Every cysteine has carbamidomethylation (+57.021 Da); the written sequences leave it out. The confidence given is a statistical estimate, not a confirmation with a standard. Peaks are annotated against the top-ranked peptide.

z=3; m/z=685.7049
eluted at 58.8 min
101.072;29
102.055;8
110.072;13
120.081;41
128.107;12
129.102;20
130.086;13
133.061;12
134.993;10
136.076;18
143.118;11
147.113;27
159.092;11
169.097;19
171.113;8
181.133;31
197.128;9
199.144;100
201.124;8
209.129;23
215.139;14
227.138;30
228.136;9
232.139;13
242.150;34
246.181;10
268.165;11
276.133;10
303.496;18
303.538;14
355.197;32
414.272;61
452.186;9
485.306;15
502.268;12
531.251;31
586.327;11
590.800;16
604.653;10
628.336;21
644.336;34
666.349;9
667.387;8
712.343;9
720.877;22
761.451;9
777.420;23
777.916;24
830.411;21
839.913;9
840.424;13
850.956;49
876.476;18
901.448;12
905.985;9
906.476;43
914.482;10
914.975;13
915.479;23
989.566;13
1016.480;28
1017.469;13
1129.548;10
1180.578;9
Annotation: {"a2": 199.144, "y4": 414.272, "y15²⁺": 850.956, "y16-NH3²⁺": 906.476, "Imm-F": 120.081, "internal-LQ": 242.150, "b3": 355.197, "b2": 227.138, "Imm-Q": 101.072, "y1": 147.113, "y14²⁺ isotope": 777.916, "b2-H2O": 209.129, "y14²⁺": 777.420, "y16²⁺ isotope": 915.479, "y13²⁺": 720.877, "y11²⁺": 628.336, "y1-H2O": 129.102, "internal-AP": 169.097, "Imm-Y": 136.076, "y8": 876.476, "y5": 485.306, "y9": 989.566, "y1-NH3": 130.086, "Imm-H": 110.072, "y16²⁺": 914.975, "b4": 502.268, "internal-IG-CO": 143.118, "internal-PAV": 268.165, "internal-QF": 276.133, "y2": 246.181, "y7": 761.451, "y16-H2O²⁺": 905.985, "internal-GQHE": 452.186, "Imm-E": 102.055, "internal-IG": 171.113}
Best match: [Acetyl]-ALQFIGQHEIDYLAPAVK
Posterior probability: 85%
Chemical formula: C96H147N23O27; Monoisotopic mass: 2054.0837 Da; Explained intensity: 67%; Backbone bonds with an ion: 12 of 17

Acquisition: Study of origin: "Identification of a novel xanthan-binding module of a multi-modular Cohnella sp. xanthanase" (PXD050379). This sample is of Cohnella sp. origin. Sample details: strain: 56 VKM B-36720; genome: JAZDQE000000000; material: culture supernatant (secretome); extract: in-gel tryptic digest. Protease used: trypsin. Fragmentation by HCD; spectra measured on Q Exactive HF.